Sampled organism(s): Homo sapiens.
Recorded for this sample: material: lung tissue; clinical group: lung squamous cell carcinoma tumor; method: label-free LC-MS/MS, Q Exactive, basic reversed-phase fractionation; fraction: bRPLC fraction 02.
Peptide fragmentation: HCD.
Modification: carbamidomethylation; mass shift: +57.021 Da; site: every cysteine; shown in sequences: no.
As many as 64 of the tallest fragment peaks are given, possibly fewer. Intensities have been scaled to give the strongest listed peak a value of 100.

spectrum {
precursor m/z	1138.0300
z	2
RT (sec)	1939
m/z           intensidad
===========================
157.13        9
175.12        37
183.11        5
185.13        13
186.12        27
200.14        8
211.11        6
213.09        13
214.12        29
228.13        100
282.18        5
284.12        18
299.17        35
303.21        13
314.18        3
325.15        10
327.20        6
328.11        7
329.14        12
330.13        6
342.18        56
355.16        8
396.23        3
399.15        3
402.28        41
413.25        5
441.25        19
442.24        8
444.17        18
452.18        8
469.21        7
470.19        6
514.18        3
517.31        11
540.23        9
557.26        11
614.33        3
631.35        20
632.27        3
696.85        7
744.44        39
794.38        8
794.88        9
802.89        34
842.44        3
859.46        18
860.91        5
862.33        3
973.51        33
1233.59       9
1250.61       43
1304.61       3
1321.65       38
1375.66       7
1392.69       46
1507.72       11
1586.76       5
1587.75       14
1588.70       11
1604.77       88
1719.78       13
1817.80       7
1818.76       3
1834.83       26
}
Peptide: (carb)-AINVDDPDAANYNDINDVKR
Confidence: 99%
Elemental formula: C94H147N29O37
Calculated mass: 2274.0513 Da
Protein: Inorganic pyrophosphatase (PPA1, Q15181)
Observed mass: 2274.045 Da
Residues whose order the peaks leave open: A1-I2, N11-Y12
Annotation:
175.12,y1
186.12,int NV-CO
200.14,a2
213.09,int DP
214.12,int NV
228.13,b2
284.12,int PDA
303.21,y2
314.18,a3
325.15,b3-NH3
327.20,int INV
328.11,int DDP
329.14,int NVD
330.13,int VDD
342.18,b3
355.16,int PDAA
399.15,int DPDA
402.28,y3
413.25,a4
441.25,b4
444.17,int NVDD
469.21,int PDAAN
517.31,y4
614.33,y5-NH3
631.35,y5
632.27,int PDAANY
696.85,y12(2+)
744.44,y6
794.38,y14-NH3(2+)
794.88,y14-NH3(2+) isotope
802.89,y14(2+)
842.44,y7-NH3
859.46,y7
973.51,y8
1233.59,y10-NH3
1250.61,y10
1304.61,y11-NH3
1321.65,y11
1375.66,y12-NH3
1392.69,y12
1507.72,y13
1586.76,y14-H2O
1587.75,y14-NH3
1604.77,y14
1719.78,y15
1817.80,y16-NH3
1834.83,y16